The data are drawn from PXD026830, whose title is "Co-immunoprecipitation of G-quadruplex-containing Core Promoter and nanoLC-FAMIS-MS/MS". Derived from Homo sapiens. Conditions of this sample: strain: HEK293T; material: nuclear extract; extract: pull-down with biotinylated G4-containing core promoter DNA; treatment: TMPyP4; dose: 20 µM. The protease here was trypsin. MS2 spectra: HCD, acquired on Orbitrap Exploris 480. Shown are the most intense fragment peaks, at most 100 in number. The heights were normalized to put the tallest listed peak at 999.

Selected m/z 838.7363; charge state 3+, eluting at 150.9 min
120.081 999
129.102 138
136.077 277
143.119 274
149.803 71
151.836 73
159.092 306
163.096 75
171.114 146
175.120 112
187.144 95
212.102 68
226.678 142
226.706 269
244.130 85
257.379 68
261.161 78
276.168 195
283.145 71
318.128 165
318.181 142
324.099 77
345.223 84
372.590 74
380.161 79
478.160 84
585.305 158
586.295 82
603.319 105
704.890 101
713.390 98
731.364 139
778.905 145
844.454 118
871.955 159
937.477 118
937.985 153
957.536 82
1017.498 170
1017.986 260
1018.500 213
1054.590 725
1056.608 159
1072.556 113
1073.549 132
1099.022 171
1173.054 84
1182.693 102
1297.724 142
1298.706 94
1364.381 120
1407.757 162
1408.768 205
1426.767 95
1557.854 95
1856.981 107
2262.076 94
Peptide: GLFYC(cam)MWMQDKPLLQEELGR (99%)
Mods: carbamidomethylation on C5
Molecular formula: C113H172N28O31S3
Precursor mass error: -1.4 ppm
Matched intensity: 64%
Bond coverage: 16 of 19
Taxon: Homo sapiens
Neutral mass: 2513.187 Da
Order not fixed by the main ion series: G1-L2, L18-G19
Ions assigned: 175.120 y1; 345.223 y3; 603.319 y5; 731.364 y6; 844.454 y7; 957.536 y8; 1054.590 y9; 1182.693 y10; 1297.724 y11; 713.390 y12(2+); 778.905 y13(2+); 871.955 y14(2+); 937.477 y15(2+); 1017.498 y16(2+); 1099.022 y17(2+); 171.114 b2; 318.181 b3; 585.305 y5-H2O; 1407.757 y12-H2O; 1408.768 y12-NH3; 143.119 a2; 244.130 int. DK; 261.161 int. LF; 318.128 int. MW; 478.160 int. C(cam)MW; 120.081 immonium F; 136.077 immonium Y; 159.092 immonium W; 937.985 y15(2+) iso1